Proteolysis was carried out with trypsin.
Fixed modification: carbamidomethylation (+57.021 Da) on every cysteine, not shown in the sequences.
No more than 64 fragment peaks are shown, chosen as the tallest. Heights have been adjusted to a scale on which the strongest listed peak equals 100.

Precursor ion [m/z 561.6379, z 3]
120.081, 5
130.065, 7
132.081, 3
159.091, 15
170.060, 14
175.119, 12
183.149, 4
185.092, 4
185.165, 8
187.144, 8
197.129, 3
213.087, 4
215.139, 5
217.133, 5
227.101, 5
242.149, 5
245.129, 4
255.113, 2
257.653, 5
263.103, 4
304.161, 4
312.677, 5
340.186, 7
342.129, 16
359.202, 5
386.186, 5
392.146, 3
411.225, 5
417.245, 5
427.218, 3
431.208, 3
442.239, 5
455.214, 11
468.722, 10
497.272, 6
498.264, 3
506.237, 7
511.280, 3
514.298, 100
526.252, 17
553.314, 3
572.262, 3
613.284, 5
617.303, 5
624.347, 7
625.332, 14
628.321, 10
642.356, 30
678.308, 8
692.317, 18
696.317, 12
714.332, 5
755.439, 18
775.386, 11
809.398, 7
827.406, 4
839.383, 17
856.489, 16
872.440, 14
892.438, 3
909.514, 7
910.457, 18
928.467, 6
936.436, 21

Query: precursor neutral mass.
Subtract 1.00728 from the m/z and multiply the result by 3: 1681.892 Da.

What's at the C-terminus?
Arginine [R].

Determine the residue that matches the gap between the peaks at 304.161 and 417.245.
Observed difference: 113.084. Matching residue: leucine or isoleucine (L/I). Residue mass: 113.084.

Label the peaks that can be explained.
y4 514.298; y5 642.356; b9-H2O 910.457; y6 755.439; b5 526.252; b3 342.129; y7 856.489; y5-NH3 625.332; y1 175.119; b7-H2O 696.317; b4 455.214; internal-TL-CO 187.144; b8-H2O 809.398; internal-PEI 340.186; y5-H2O 624.347; y4-NH3 497.272; b9 928.467; internal-TL 215.139; internal-LQ 242.149; b6 613.284; internal-PEIA 411.225; b7 714.332; internal-PE 227.101; y3 417.245; y5-H2O 2+ 312.677; y4 2+ 257.653; y2 304.161; b2 213.087; b8 827.406; a2 185.092; a4 427.218; internal-TL-H2O 197.129

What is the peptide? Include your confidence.
DPEIASTLTLQPIER (0.99)
Apparently also in the isolation window: WPFWM[+15.9949]SPR/2 at m/z 561.76, with y3 359.202; b3 431.208; y4 506.237; y5 692.317; y6 839.383; y7 936.436